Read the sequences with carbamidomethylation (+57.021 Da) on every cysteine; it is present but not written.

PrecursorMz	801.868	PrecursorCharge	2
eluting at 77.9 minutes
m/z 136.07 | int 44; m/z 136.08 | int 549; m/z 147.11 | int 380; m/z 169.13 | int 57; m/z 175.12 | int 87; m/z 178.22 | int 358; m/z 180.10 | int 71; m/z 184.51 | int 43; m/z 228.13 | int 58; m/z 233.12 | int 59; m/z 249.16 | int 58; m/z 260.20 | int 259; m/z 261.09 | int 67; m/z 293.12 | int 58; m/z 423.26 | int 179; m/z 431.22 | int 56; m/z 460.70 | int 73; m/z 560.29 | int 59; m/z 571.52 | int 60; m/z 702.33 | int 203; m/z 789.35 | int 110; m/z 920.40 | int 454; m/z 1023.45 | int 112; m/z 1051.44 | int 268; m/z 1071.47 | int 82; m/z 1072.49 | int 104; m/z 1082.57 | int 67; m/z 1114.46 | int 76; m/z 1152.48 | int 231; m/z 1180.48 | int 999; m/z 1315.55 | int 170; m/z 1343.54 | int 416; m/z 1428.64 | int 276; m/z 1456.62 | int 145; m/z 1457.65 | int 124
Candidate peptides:
- GMLREDSMMEYLK (firm)
PTMs: none; Chemical formula: C67H111N17O22S3; Theoretical neutral mass: 1601.7252 Da; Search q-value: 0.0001; Protein: Radixin (RDX, P35241); Residues: 181-193; Neutral mass: 1601.721 Da
Fragment annotation: 136.08 imm(Y); 147.11 y1; 260.20 y2; 261.09 internal ME; 293.12 internal EY; 423.26 y3; 460.70 b8(2+); 702.33 b6; 789.35 b7; 920.40 b8; 1051.44 b9; 1152.48 a10; 1180.48 b10; 1315.55 a11; 1343.54 b11; 1428.64 a12; 1456.62 b12

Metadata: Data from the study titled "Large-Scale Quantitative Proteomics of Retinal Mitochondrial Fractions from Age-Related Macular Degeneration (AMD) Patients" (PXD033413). Sample source (organism): Homo sapiens. Proteins were subjected to digestion with trypsin. Source instrument: Orbitrap Fusion Lumos.